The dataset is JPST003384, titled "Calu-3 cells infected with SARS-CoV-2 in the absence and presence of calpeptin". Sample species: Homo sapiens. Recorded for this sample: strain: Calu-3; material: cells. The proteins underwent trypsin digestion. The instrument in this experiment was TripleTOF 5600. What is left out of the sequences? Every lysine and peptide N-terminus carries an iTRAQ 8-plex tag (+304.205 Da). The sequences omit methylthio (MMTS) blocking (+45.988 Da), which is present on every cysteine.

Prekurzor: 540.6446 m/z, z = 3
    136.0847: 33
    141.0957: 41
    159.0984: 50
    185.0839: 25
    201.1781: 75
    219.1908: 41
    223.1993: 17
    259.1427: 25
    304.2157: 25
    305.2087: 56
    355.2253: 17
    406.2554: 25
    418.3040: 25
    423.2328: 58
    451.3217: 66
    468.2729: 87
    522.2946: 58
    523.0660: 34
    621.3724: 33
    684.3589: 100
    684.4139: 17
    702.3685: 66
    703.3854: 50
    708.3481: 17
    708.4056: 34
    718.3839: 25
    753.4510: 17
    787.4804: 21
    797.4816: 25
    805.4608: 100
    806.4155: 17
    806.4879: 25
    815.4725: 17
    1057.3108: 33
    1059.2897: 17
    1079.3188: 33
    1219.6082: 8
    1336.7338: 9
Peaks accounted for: y3+ at 423.2328 | y4+ at 522.2946 | y5+ at 621.3724 | y6+ at 708.4056 | y7+ at 805.4608 | b1+ at 468.2729 | b3+ at 702.3685 | b4+ at 815.4725 | y2-NH3+ at 259.1427 | b3-H2O+ at 684.3589
Leading candidate: YFSLPSVVFTR (strong, 90%)
Modifications: only the fixed ones; Calculated monoisotopic mass: 1618.9026 Da; Precursor mass error: +5.8 ppm; Explained intensity: 41%; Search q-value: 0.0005; Source protein: UDP-glucuronosyltransferase 1A10 (UGT1A10, Q9HAW8); Taxon: Homo sapiens; Precursor neutral mass: 1618.912 Da